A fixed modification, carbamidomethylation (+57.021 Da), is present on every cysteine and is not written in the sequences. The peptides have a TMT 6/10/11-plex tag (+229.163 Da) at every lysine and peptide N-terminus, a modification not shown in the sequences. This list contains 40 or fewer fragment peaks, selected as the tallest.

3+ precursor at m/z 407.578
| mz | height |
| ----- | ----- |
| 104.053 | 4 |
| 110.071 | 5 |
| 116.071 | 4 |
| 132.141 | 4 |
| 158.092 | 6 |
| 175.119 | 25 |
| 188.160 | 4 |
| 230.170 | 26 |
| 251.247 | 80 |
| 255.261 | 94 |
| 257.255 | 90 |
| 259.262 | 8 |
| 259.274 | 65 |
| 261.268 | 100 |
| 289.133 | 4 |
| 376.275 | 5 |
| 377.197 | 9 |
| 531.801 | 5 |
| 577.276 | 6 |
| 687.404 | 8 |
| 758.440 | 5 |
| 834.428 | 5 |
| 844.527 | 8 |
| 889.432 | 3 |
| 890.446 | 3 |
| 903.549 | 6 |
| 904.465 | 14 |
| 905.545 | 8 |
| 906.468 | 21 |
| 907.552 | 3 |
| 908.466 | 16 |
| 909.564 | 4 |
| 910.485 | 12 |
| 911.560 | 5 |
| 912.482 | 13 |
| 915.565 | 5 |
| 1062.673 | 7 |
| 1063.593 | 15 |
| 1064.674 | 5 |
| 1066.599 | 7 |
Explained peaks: 230.170 is tag ion, 175.119 is y1, 377.197 is y3, 844.527 is b4, 158.092 is y1-NH3, 577.276 is y5, 915.565 is b5, 104.053 is Imm-M, 289.133 is y2-NH3
Rank 1: GKAEAMR (0.90)
Elemental formula: C46[13C]8H95N13[15N]2O14S
Theoretical neutral mass: 1219.7113 Da
Explained intensity: 13%
Backbone bonds with an ion: 4 of 6
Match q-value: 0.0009
Neutral mass: 1219.712 Da
Order not shown by the fragments: G1-K2, A3-E4

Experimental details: Source species: Mytilus galloprovincialis. Recorded for this sample: run type: fraction series; material: gills; mixed conditions: control, solvent control (acetone) and TDCPP 10 µg/L at 7 and 28 days; extract: high pH reversed-phase peptide fraction; fraction: fraction 5. Digestion was done with trypsin. Instrument = LTQ Orbitrap Elite.